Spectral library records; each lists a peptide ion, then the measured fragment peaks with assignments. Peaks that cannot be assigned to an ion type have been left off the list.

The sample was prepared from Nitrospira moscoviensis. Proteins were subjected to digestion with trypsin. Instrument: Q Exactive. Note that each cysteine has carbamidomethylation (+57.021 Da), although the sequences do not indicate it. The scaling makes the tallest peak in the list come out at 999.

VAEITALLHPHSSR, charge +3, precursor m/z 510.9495
110.071 800 imm. H
143.117 692 a2
171.112 824 b2
175.118 277 y1
286.175 213 int(ITA)
300.154 140 b3
349.182 113 y3
360.678 176 y6++
486.238 104 y4
509.280 168 y9++
559.797 262 y10++
583.292 999 y5
720.348 359 y6
833.431 233 y7
946.504 181 y8
Reliability: almost certain

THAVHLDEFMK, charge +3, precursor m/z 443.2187
102.055 80 imm. E
104.053 491 imm. M
110.071 845 imm. H
120.080 591 imm. F
129.102 999 y1-H2O
130.086 622 y1-NH3
147.112 577 y1
209.102 73 int(HA)
221.103 61 b2-H2O
237.133 75 int(VH)
239.114 266 b2
245.076 110 int(DE)
278.152 146 y2
308.169 156 int(HAV)
310.150 170 b3
387.696 223 b7++
409.217 147 b4
452.218 172 b8++
460.218 142 y7++
669.284 152 y5
Reliability: almost certain

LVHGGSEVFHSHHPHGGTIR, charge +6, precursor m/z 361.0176
158.092 120 y1-NH3
175.118 684 y1
185.164 106 a2
195.086 290 int(HG)
197.103 142 int(HS-CO)
207.123 310 int(HP-CO)
209.139 144 int(VH-CO)
214.634 104 y4-H2O++
225.097 404 int(HS)
235.118 752 int(HP)
237.133 725 int(VH)
243.143 94 y5-H2O++
252.107 156 int(HGG)
257.138 159 int(FH-CO)
275.124 189 int(HH)
285.133 424 int(FH)
288.202 499 y2
294.155 98 int(VHG)
311.673 117 y6-H2O++
320.678 737 y6++
339.138 186 int(HGGS)
351.176 128 int(VHGG)
369.204 474 y7++
389.249 151 y3
412.541 359 y11+++
428.728 144 y8-H2O++
446.270 130 y4
461.564 143 y12+++
461.898 145 y12+++ 13C
485.281 133 y5-H2O
499.213 116 int(HSHH)
503.291 999 y5
549.778 195 y10++
640.349 362 y6
680.330 134 b7
737.401 819 y7
874.454 109 y8
Reliability: almost certain